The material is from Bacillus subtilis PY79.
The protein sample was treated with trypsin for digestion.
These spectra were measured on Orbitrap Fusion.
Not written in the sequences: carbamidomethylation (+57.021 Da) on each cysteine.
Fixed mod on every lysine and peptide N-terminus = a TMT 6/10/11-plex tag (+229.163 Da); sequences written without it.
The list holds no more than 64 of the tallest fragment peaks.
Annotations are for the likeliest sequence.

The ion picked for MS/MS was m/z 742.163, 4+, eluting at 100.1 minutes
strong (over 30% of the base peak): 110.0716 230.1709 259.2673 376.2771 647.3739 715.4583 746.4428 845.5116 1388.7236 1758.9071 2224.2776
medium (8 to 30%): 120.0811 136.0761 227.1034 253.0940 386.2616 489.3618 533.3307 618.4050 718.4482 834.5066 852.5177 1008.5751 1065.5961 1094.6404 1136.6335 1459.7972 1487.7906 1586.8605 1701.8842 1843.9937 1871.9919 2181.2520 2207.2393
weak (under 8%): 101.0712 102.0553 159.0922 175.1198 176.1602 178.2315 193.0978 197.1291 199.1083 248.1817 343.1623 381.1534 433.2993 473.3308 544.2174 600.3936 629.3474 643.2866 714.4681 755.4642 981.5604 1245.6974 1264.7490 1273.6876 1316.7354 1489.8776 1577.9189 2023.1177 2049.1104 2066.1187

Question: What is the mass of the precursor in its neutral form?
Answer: First m/z − 1.00728, then × 4: 2964.623 Da.

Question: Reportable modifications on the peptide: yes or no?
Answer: Yes, specifically deamidation on N14.

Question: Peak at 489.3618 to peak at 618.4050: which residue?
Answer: Observed difference: 129.0432. Matching residue: glutamate (E). Residue mass: 129.0426.

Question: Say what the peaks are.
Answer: 376.2771 = y1 +K, 489.3618 = y2 +I, 618.4050 = y3 +E, 715.4583 = y4 +P, 852.5177 = y5 +H, 981.5604 = y6 +E, 1094.6404 = y7 +L, 1264.7490 = y9 +GI, 1577.9189 = y12 +VVN(deam), 386.2616 = b2 +GV, 533.3307 = b3 +F, 647.3739 = b4 +N, 746.4428 = b5 +V, 845.5116 = b6 +V, 1008.5751 = b7 +Y, 1065.5961 = b8 +G, 1136.6335 = b9 +A, 1273.6876 = b10 +H, 1388.7236 = b11 +D, 1487.7906 = b12 +V, 1586.8605 = b13 +V, 1701.8842 = b14 +N(deam), 1758.9071 = b15 +G, 1871.9919 = b16 +I, 600.3936 = y3-18, 834.5066 = y5-18, 718.4482 = a5, 1245.6974 = a10, 1459.7972 = a12, 1843.9937 = a16, 199.1083 = internal-PE-28, 227.1034 = internal-PE, 253.0940 = internal-HD, 381.1534 = internal-GAHD, 102.0553 = imm(E), 110.0716 = imm(H), 120.0811 = imm(F), 136.0761 = imm(Y), 230.1709 = tag ion

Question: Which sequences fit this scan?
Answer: GVFNVVYGAHDVVN(deam)GILEHPEIK 0.98

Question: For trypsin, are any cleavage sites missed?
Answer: Missed sites: 0.

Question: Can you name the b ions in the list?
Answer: b2, b3, b4, b5, b6, b7, b8, b9, b10, b11, b12, b13, b14, b15 and b16.